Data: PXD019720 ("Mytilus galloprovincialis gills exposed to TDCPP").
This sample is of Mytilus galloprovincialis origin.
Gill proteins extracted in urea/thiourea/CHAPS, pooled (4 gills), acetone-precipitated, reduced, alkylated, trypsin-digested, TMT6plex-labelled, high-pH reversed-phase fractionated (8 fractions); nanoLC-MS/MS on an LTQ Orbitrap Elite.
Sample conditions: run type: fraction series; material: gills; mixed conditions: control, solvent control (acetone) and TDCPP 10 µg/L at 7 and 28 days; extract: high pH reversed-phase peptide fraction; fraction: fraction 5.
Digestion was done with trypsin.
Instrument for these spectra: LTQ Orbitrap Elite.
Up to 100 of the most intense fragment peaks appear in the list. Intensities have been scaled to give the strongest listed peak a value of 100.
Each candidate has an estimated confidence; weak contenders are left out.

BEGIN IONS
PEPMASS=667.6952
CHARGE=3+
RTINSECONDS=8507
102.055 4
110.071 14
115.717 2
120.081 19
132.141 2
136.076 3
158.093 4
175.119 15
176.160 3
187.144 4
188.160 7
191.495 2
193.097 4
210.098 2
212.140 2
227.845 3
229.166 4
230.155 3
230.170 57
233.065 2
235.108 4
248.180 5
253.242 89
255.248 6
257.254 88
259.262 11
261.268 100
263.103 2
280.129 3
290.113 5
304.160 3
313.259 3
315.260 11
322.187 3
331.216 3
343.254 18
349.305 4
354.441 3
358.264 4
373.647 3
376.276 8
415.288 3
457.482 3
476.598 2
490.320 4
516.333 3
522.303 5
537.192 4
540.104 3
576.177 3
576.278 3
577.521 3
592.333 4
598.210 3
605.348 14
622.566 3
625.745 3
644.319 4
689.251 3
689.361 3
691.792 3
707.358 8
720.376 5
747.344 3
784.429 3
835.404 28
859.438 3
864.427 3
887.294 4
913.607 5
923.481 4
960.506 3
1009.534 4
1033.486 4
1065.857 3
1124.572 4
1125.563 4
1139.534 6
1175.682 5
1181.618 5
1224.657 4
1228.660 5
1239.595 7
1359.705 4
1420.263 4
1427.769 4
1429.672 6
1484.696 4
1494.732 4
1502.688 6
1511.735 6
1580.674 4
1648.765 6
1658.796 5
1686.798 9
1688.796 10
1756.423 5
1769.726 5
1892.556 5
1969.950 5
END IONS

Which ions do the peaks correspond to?
175.12: y_1, 322.19: y_2, 522.30: y_4, 343.25: b_1, 490.32: b_2, 605.35: b_3, 720.38: b_4, 835.40: b_5, 158.09: y_1-NH3, 1494.73: y_11-NH3, 315.26: a_1, 102.06: Imm-E, 120.08: Imm-F, 230.17: intact tag

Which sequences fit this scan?
[TMT6plex]-LFDDDETGK[TMT6plex]ISFR
How sure: 0.99

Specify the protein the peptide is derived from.
Centrin-1 (MGAL_10B060771, A0A8B6BX68), residues 111 to 123.

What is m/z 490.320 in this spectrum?
The ion b_2 accounts for m/z 490.320: the first 2 residues (LF), charge 1+.

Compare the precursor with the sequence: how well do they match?
That is an error of +0.9 ppm, since the calculated m/z is 667.6946.

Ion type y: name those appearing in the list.
y1, y2 and y4.